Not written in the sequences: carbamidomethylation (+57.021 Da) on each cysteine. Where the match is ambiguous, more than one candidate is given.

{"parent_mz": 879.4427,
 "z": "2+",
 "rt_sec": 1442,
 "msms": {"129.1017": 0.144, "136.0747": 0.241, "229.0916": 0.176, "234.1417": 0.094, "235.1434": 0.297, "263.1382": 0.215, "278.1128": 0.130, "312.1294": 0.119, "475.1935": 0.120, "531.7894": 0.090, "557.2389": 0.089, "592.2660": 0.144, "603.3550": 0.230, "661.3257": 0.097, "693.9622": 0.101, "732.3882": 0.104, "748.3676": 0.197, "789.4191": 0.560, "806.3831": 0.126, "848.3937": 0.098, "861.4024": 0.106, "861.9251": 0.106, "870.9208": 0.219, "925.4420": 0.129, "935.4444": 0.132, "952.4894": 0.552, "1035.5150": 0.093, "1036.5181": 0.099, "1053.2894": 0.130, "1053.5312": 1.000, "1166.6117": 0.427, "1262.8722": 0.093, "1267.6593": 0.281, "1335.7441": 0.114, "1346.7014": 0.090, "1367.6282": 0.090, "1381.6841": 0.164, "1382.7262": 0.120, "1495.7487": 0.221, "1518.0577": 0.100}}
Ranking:
1. VYNNTLTYGEVRNSK (confident)
Modified residues: none
Error: -2.0 ppm
Cleavages seen: 11 of 14
Neutral mass: 1756.871 Da
Order not shown by the fragments: V1-Y2, V11-N13
Fragment ions:
234.1417: y2 +SK
603.3550: y5 +VRN
732.3882: y6 +E
789.4191: y7 +G
952.4894: y8 +Y
1053.5312: y9 +T
1166.6117: y10 +L
1267.6593: y11 +T
1381.6841: y12 +N
1495.7487: y13 +N
748.3676: y13++
263.1382: b2 +VY
592.2660: b5 +NNT
806.3831: b14++
129.1017: y1-H2O
935.4444: y8-NH3
1035.5150: y9-H2O
1036.5181: y9-NH3
235.1434: a2
870.9208: precursor-NH3++
229.0916: int(NN)
278.1128: int(YN)
136.0747: Imm-Y

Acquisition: Experimental condition: run type: standard. Peptides were fragmented with HCD. Material: synthetic peptides.